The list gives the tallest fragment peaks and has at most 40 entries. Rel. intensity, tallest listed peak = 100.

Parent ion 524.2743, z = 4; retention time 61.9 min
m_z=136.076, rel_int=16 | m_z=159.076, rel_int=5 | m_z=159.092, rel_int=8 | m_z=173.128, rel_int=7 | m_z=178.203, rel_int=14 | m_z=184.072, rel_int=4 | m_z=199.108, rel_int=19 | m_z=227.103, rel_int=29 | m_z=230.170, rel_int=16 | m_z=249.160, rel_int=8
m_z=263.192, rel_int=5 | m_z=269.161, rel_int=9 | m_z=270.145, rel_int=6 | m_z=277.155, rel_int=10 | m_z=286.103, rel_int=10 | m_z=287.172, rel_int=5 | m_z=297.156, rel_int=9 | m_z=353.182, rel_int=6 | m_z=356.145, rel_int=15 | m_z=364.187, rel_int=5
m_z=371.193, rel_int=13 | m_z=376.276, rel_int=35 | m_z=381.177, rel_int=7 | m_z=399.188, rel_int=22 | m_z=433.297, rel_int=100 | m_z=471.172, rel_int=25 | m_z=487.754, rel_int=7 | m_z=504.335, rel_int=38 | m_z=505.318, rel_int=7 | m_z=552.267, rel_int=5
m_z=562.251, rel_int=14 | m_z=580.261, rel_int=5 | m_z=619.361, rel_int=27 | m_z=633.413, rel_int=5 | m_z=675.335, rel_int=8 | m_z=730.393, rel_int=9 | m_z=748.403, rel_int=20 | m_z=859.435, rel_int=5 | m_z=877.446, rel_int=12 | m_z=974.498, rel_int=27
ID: ESSIYLIGGSIPEEDAGK(+229.16)
Confidence: probable
Calculated monoisotopic mass: 2093.0731 Da | Error: -2.4 ppm | Intensity explained: 81% | Cleavages seen: 8 of 17 | From protein: Omega-amidase NIT2 (Nit2, Q9JHW2) | Species: Mus musculus | Residues whose order the peaks leave open: E1-Y5, L6-I11
Explained peaks:
376.276: y1
433.297: y2
504.335: y3
619.361: y4
748.403: y5
877.446: y6
974.498: y7
487.754: y7^2
580.261: b5
730.393: y5-H2O
859.435: y6-H2O
286.103: b3-H2O
399.188: b4-H2O
562.251: b5-H2O
675.335: b6-H2O
552.267: a5
199.108: int. PE-CO
227.103: int. PE
249.160: int. IY-CO
277.155: int. IY
356.145: int. PEE
364.187: int. SIY
471.172: int. PEED
136.076: immonium Y
230.170: cleaved tag

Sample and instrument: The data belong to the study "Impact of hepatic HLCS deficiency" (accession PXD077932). The sample was sourced from Mus musculus. The sample: run type: fraction series; material: liver; genotype: Hlcs floxed; time: 24 h fasted; tmt mix: eGFP-injected control and iCre-injected Hlcs liver knockout; fraction: 23. Proteins were digested with trypsin. Instrument = Orbitrap Fusion Lumos; fragmentation = HCD.